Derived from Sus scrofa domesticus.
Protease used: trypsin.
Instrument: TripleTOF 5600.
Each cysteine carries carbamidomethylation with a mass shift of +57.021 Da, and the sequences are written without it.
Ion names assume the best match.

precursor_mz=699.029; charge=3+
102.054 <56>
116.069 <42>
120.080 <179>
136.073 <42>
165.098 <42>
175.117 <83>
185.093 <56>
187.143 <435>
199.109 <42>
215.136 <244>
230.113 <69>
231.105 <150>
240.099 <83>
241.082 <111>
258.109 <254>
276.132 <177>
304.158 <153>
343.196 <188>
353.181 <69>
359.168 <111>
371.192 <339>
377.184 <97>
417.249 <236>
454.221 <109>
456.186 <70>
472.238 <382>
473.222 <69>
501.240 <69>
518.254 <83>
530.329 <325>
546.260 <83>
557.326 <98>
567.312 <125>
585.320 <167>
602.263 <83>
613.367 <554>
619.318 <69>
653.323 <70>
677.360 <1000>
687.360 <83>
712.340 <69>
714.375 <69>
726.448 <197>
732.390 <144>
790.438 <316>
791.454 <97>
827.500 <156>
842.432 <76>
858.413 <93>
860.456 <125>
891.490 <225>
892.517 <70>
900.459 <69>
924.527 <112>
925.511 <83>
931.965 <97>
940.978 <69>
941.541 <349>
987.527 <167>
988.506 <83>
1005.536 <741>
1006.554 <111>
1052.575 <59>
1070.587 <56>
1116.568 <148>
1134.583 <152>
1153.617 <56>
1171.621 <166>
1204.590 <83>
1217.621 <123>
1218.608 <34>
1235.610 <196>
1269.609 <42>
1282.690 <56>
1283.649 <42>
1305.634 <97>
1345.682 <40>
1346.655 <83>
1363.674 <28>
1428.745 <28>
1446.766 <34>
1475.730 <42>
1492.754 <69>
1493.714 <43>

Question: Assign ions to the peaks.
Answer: 175.117 = y1; 304.158 = y2; 417.249 = y3; 530.329 = y4; 677.360 = y5; 790.438 = y6; 891.490 = y7; 1005.536 = y8; 1134.583 = y9; 1235.610 = y10; 1363.674 = y11; 940.978 = y15^2; 215.136 = b2; 343.196 = b3; 472.238 = b4; 585.320 = b5; 732.390 = b6; 860.456 = b7; 1204.590 = b10; 1305.634 = b11; 613.367 = y5-CH4SO; 726.448 = y6-CH4SO; 827.500 = y7-CH4SO; 941.541 = y8-CH4SO; 987.527 = y8-H2O; 988.506 = y8-NH3; 1116.568 = y9-H2O; 1171.621 = y10-CH4SO; 1217.621 = y10-H2O; 1218.608 = y10-NH3; 1345.682 = y11-H2O; 1346.655 = y11-NH3; 1492.754 = y12-H2O; 1493.714 = y12-NH3; 931.965 = y15-H2O^2; 454.221 = b4-H2O; 567.312 = b5-H2O; 714.375 = b6-H2O; 842.432 = b7-H2O; 187.143 = a2; 557.326 = a5; 230.113 = internal-QT; 240.099 = internal-QE-H2O; 258.109 = internal-QE; 276.132 = internal-FQ; 353.181 = internal-LQE-H2O; 371.192 = internal-LQE; 518.254 = internal-QEIF; 102.054 = E immonium; 120.080 = F immonium

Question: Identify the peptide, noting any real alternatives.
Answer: TLQEIFQTENTIM[+15.9949]LLER (99%)

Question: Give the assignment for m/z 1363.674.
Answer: mz=1363.674; ion=y11; description=the last 11 residues (QTENTIMLLER), charge 1+